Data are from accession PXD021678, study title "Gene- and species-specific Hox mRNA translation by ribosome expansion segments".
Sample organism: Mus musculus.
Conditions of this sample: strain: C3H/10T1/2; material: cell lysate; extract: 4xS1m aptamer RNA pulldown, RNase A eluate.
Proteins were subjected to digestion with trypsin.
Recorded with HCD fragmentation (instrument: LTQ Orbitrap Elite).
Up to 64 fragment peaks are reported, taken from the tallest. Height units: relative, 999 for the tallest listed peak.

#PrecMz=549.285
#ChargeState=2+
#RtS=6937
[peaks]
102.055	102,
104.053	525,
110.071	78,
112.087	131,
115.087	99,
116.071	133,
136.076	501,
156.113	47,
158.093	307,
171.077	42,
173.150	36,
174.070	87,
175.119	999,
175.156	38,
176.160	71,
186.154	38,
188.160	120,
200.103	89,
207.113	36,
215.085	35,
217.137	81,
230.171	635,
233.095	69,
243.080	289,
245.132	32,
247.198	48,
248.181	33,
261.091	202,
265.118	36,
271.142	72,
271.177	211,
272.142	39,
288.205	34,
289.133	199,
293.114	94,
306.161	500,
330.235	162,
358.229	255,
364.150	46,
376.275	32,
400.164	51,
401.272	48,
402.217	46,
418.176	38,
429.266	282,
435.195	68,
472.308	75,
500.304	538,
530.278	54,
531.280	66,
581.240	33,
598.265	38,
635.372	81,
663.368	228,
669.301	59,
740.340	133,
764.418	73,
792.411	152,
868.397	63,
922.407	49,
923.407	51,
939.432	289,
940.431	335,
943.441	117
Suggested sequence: (+229.16)-QAAYEMR
Estimated probability: 99%
Mods: a TMT 6/10/11-plex tag on the N-terminus
Molecular formula: C44[13C]4H77N12[15N]O14S
Cleavages seen: 6 of 6
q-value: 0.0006
Taxon: Mus musculus
Peaks accounted for:
  175.119 y1
  230.171 whole tag
  500.304 b3
  104.053 immonium M
  136.076 immonium Y
  306.161 y2
  158.093 y1-NH3
  243.080 EM-H2O internal
  429.266 b2
  358.229 b1
  663.368 b4
  261.091 EM internal
  289.133 y2-NH3
  330.235 a1
  792.411 b5
  740.340 y6
  112.087 immonium R-NH3
  102.055 immonium E
  293.114 YE internal
  635.372 a4
  472.308 a3
  764.418 a5
  233.095 EM-CO internal
  669.301 y5
  401.272 a2
  364.150 AYE internal
  598.265 y4
  418.176 y3-NH3
  265.118 YE-CO internal
  581.240 y4-NH3